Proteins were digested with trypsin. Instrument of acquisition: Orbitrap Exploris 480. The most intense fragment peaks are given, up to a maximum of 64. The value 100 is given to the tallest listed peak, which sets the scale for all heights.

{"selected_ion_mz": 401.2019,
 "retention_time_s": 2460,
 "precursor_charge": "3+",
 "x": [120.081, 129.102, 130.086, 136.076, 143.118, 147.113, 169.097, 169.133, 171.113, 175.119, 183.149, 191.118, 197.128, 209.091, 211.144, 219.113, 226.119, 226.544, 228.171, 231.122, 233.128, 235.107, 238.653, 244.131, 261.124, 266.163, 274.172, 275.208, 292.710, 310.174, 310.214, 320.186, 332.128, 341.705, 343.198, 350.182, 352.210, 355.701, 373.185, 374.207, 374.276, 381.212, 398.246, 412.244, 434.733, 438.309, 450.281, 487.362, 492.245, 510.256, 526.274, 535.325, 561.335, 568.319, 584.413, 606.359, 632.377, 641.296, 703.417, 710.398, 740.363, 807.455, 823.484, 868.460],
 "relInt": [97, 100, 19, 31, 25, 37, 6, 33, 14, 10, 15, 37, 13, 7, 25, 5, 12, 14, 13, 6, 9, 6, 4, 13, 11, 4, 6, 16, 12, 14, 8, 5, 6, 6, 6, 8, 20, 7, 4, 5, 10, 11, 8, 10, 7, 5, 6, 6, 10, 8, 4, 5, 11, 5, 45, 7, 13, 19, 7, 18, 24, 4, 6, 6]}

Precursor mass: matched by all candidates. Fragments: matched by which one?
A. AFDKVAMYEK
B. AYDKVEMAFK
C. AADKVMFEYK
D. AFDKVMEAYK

AFDKVMEAYK, option D. Matched fragment ions of the b and y series: 7 for A, 2 for B, 2 for C and 10 for D.

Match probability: 0.99
What each peak is:
| m/z | ion |
|---|---|
| 120.081 | Imm-F |
| 129.102 | y1-H2O |
| 130.086 | y1-NH3 |
| 136.076 | Imm-Y |
| 147.113 | y1 |
| 191.118 | a2 |
| 219.113 | b2 |
| 310.174 | y2 |
| 332.128 | internal MEA |
| 343.198 | internal DKV |
| 381.212 | y3 |
| 434.733 | y7^2 |
| 492.245 | y8^2 |
| 510.256 | y4 |
| 641.296 | y5 |
| 740.363 | y6 |
| 868.460 | y7 |